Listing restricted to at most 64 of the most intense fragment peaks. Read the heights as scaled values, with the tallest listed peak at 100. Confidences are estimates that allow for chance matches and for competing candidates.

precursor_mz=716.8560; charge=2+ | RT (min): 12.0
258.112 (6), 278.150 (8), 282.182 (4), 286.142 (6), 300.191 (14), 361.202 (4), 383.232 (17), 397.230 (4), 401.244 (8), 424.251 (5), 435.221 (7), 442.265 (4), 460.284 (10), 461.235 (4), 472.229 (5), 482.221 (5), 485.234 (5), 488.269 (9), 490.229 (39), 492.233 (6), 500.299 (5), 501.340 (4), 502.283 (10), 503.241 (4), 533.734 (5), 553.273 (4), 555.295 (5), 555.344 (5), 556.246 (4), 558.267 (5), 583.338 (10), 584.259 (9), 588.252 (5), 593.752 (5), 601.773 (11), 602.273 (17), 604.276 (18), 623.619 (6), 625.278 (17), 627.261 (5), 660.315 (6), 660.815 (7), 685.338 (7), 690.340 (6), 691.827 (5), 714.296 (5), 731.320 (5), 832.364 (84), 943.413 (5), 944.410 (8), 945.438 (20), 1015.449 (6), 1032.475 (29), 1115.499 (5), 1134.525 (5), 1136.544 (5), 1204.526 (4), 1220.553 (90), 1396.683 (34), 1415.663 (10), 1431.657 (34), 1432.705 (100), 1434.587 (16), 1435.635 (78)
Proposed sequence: LVSTSLNNNPDMK
Assignment confidence: firm
Lower-ranked matches: none close
Calculated monoisotopic mass: 1431.7028 Da; Share of listed intensity explained: 57%; Bond coverage: 9 of 12; Observed mass: 1431.697 Da
Annotation:
ion	m/z
y2	278.150
y4	490.229
y5	604.276
y7	832.364
y8	945.438
y9	1032.475
y11	1220.553
y12^2+	660.315
b3	300.191
b4	401.244
b5	488.269
y4-H2O	472.229
y9-NH3	1015.449
y10-H2O	1115.499
y10-H2O^2+	558.267
y11-H2O^2+	601.773
y11-NH3^2+	602.273
b3-H2O	282.182
b4-H2O	383.232
b6-H2O	583.338
parent	1432.705
y12^2+ M+1	660.815

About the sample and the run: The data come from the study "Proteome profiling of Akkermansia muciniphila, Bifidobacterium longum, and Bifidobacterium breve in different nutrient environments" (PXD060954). Sample source (organism): Akkermansia muciniphila ATCC BAA-835. Recorded for this sample: strain: ATCC BAA-835; treatment: monoculture; medium: BHI base medium; material: cell pellet; time: 24 h. Peptides were produced with trypsin as the protease. The measurements were made on timsTOF Pro.